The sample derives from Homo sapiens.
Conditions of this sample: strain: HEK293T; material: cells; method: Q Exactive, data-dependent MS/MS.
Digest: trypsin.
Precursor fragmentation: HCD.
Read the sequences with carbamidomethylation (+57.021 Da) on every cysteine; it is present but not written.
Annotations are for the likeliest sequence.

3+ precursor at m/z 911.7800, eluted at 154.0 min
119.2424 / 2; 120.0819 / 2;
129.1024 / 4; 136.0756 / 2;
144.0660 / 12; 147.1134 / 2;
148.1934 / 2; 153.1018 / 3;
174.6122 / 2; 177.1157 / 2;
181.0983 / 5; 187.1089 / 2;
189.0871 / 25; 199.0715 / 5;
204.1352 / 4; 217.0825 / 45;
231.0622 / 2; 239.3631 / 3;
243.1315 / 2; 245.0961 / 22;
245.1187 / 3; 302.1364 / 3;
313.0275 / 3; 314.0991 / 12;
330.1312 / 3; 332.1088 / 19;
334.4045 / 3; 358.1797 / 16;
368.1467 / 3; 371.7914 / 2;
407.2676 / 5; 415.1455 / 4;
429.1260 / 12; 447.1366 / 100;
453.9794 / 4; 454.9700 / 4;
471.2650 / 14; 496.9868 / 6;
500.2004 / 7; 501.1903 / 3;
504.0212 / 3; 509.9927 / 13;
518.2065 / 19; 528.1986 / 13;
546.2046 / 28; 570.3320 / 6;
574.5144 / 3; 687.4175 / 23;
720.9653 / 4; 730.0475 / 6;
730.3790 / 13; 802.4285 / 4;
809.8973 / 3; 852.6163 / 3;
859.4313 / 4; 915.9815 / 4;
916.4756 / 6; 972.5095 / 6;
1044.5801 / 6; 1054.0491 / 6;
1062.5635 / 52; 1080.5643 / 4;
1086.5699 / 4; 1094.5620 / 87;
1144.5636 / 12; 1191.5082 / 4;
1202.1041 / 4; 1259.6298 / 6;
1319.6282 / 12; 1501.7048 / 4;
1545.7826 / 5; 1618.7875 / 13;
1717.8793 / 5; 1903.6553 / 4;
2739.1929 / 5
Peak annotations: y1-H2O at 129.1024, y1 at 147.1134, y2-NH3 at 187.1089, a2 at 189.0871, b2-H2O at 199.0715, y2 at 204.1352, b2 at 217.0825, int(DD) at 231.0622, int(PM[Oxidation]) at 245.0961, b3-H2O at 314.0991, int(DDV) at 330.1312, b3 at 332.1088, int(PM[Oxidation]I) at 358.1797, b4-H2O at 429.1260, b4 at 447.1366, int(PM[Oxidation]IL) at 471.2650, a5 at 518.2065, b5-H2O at 528.1986, b5 at 546.2046, int(PM[Oxidation]ILV) at 570.3320, y6 at 687.4175, y14(2+) at 809.8973, y15(2+) at 859.4313, y16(2+) at 915.9815, y16(2+) iso1 at 916.4756, y17(2+) at 972.5095, y9 at 1044.5801, y19-CH4SO(2+) at 1062.5635, y19(2+) at 1094.5620, y11 at 1319.6282, y14 at 1618.7875
Proposed peptide: DTDDVPM[Oxidation]ILVGNKCDLEDERVVGK - 99%
PTMs: oxidation on M7 | Chemical formula: C113H189N31O43S2 | Calculated monoisotopic mass: 2732.2997 Da | Precursor mass error: +6.8 ppm | Intensity explained: 74%